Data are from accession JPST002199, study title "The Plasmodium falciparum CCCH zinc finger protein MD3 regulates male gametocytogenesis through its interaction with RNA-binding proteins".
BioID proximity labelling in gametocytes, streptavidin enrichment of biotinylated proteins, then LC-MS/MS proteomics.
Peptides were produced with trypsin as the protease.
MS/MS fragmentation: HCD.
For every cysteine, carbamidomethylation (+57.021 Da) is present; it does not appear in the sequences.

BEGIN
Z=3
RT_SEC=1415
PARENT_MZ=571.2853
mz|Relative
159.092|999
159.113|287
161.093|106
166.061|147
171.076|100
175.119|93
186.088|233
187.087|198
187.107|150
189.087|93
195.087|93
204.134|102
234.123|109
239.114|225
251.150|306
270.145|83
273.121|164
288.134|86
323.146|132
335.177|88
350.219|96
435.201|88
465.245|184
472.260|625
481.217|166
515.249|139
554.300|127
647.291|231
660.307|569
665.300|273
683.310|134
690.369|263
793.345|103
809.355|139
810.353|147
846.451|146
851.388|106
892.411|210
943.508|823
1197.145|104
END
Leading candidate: VSTSSSGYPGVSWNKR (90%)
Modifications: none
Molecular formula: C74H114N22O25
Monoisotopic mass: 1710.8325 Da
Backbone bonds with an ion: 5 of 15
Measured neutral mass: 1710.834 Da
Order taken from the database: V1-S2, T3-Y8, G10-V11, S12-K15
Marked peaks: {"159.092": "imm. W", "943.508": "y8", "472.260": "y8(2+)", "159.113": "a2", "690.369": "y5", "187.107": "b2", "846.451": "y7", "161.093": "int ST-28", "171.076": "int ST-18", "189.087": "int ST", "175.119": "y1", "270.145": "b3-18"}